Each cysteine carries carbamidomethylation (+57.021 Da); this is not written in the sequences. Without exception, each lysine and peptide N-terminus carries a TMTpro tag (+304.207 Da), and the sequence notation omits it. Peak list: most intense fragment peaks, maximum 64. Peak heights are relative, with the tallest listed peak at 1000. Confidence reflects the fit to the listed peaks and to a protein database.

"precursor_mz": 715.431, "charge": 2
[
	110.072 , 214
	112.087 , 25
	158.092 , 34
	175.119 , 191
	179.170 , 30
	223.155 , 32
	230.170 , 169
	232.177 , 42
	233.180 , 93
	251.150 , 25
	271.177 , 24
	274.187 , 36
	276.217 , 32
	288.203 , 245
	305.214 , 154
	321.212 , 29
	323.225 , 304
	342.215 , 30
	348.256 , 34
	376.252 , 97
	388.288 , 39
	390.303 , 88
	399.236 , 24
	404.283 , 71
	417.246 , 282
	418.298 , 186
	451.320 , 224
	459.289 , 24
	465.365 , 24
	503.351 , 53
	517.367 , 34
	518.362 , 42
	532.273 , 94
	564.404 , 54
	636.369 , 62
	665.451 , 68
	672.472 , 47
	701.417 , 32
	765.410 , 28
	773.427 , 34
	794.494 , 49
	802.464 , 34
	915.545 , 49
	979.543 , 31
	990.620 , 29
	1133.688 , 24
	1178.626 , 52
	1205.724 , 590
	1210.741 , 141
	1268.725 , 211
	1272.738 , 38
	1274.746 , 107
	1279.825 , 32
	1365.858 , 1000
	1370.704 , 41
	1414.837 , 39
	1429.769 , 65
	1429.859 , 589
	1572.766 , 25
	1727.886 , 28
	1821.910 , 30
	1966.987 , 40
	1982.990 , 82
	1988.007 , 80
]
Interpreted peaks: 305.21 = intact tag | 348.26 = a1 | 376.25 = b1 | 451.32 = y1 | 459.29 = b2-CH4SO | 564.40 = y2 | 636.37 = b3 | 665.45 = y3 | 701.42 = b4-CH4SO | 765.41 = b4 | 794.49 = y4 | 802.46 = b5-CH4SO | 915.55 = b6-CH4SO | 979.54 = b6 | 990.62 = y6-CH4SO | 1429.86 = parent
First choice: AM[+15.9949]IETIK
Estimated probability: 85%
Elemental formula: C51[13C]14H114N10[15N]4O18S | Theoretical neutral mass: 1428.8507 Da | Protein's organism: Python bivittatus | Measured neutral mass: 1428.847 Da | Order not fixed by the main ion series: M2-I3

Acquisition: Taxon: Python bivittatus. Sample conditions: material: heart ventricle tissue; mixed: pooled feeding timepoints (TMT multiplex). Cleaved with trypsin. Instrument | Q Exactive HF-X. Peaks come from MaxQuant's processed lists, in which most multiply charged fragments are given as 1+.